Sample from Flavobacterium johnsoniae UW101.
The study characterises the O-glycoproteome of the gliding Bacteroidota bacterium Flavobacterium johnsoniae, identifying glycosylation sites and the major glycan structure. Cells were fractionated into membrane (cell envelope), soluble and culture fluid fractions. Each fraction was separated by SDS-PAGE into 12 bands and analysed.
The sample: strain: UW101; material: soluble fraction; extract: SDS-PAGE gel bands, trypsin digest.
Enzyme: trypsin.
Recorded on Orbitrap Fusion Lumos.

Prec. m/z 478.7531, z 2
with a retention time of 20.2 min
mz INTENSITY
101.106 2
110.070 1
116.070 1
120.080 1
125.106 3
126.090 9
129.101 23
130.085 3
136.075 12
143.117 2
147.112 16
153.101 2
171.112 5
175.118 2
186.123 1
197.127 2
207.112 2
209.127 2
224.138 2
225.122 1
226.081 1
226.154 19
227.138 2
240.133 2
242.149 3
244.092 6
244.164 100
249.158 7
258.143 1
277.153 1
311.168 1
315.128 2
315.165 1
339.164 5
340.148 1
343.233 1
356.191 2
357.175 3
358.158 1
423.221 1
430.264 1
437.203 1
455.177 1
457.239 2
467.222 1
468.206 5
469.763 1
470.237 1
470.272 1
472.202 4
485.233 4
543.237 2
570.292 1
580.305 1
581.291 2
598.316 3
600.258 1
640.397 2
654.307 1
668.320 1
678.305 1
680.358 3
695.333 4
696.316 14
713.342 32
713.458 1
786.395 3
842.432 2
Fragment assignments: K immonium at 101.106 | y1-H2O at 129.101 | y1-NH3 at 130.085 | a1 at 143.117 | y1 at 147.112 | b1 at 171.112 | b2-H2O at 224.138 | b2-NH3 at 225.122 | internal-NE-H2O at 226.081 | y2-H2O at 226.154 | y2-NH3 at 227.138 | b2 at 242.149 | internal-NE at 244.092 | y2 at 244.164 | internal-ANE at 315.128 | b3-NH3 at 339.164 | internal-ELD-H2O at 340.148 | b3 at 356.191 | b6++ at 357.175 | internal-ELD at 358.158 | a4 at 457.239 | b4-H2O at 467.222 | b4-NH3 at 468.206 | prec-NH3++ at 470.237 | internal-NELD at 472.202 | b4 at 485.233 | b5-H2O at 580.305 | b5-NH3 at 581.291 | b5 at 598.316 | b6-H2O at 695.333 | b6-NH3 at 696.316 | b6 at 713.342 | y7 at 786.395
Candidates, best first:
#1 [Acetyl]-KANELDPK: 90%
Mods: acetylation on the N-terminus; Elemental formula: C41H69N11O15; Monoisotopic mass: 955.4975 Da; Bonds covered: 7 of 7; Neutral mass: 955.492 Da